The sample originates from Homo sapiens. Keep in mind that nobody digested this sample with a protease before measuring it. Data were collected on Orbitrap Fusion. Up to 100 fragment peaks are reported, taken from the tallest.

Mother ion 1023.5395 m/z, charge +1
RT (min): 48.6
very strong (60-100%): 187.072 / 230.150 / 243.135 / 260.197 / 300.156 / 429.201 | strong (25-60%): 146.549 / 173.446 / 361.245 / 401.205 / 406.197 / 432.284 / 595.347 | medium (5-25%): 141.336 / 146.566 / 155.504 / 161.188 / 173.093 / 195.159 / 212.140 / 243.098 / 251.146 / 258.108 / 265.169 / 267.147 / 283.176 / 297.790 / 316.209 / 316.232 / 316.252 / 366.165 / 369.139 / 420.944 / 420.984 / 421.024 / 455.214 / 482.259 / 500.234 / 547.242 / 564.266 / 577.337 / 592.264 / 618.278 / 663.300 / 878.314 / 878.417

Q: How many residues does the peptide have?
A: 9 residues.

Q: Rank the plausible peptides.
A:
1. GELEYATKI - very strong

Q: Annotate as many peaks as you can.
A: 173.093 -> int AT, 187.072 -> b2, 212.140 -> int TK-18, 230.150 -> int TK, 243.135 -> int EL, 260.197 -> y2, 300.156 -> b3, 361.245 -> y3, 401.205 -> a4, 406.197 -> int LEY, 429.201 -> b4, 432.284 -> y4, 564.266 -> a5, 577.337 -> y5-18, 592.264 -> b5, 595.347 -> y5, 663.300 -> b6

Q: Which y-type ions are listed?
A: y2, y3, y4 and y5.

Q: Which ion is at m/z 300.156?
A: m/z 300.156, ion b3, the first 3 residues (GEL), charge 1+.

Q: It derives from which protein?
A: PITH domain-containing protein 1 (PITHD1, Q9GZP4), residues 135 to 143.

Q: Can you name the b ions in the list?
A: b2, b3, b4, b5 and b6.